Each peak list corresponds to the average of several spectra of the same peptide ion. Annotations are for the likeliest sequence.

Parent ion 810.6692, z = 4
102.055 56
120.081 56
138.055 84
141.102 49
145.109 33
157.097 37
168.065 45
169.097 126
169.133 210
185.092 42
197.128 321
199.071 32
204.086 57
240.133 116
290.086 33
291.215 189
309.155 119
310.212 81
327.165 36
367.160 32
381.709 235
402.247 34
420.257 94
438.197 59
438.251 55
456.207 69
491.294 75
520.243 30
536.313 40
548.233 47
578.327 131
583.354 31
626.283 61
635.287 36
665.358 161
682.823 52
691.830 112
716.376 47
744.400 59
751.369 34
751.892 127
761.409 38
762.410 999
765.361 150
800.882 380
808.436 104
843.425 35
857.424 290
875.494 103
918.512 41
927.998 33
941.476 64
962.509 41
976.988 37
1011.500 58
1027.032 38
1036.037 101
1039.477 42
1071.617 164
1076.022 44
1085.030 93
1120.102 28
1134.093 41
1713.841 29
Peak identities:
- 762.410: y6
- 800.882: b13(2+)
- 197.128: PV internal
- 857.424: b14(2+)
- 381.709: y6(2+)
- 169.133: PV-28 internal
- 291.215: y1
- 1071.617: y9
- 665.358: y5
- 765.361: b12(2+)
- 578.327: y4
- 751.892: b13-98(2+)
- 169.097: PA internal
- 240.133: PAA internal
- 691.830: b11(2+)
- 808.436: b14-98(2+)
- 875.494: y7
- 1036.037: b19-98(2+)
- 420.257: y2
- 1085.030: b19(2+)
- 310.212: PVI internal
- 491.294: y3
- 456.207: PAASE internal
- 941.476: b16(2+)
- 626.283: b10-18(2+)
- 744.400: y6-18
- 1011.500: b18-18(2+)
- 120.081: F immonium
- 102.055: E immonium
- 438.251: y7(2+)
- 682.823: b11-18(2+)
- 141.102: PA-28 internal
- 716.376: b12-98(2+)
- 1076.022: b19-18(2+)
- 1039.477: b8
- 185.092: PS internal
- 1134.093: b21-98(2+)
- 536.313: y9(2+)
- 976.988: b17(2+)
- 157.097: PS-28 internal
- 327.165: PAAS internal
- 635.287: b10(2+)
- 402.247: y2-18
- 927.998: b17-98(2+)
- 145.109: tag ion
- 583.354: b4-18
- 520.243: b8(2+)
- 1713.841: b14
Leading candidate: [iTRAQ4plex]-RRGSGS[Phospho]VDETLFALPAASEPVIPSSAEK[iTRAQ4plex]
How sure: 65%
Not ruled out: [iTRAQ4plex]-RRGS[Phospho]GSVDETLFALPAASEPVIPSSAEK[iTRAQ4plex] 30%
From protein: Reticulon-4 (Rtn4, Q99P72)

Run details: The origin of the sample is Mus musculus. The fragmentation method was HCD.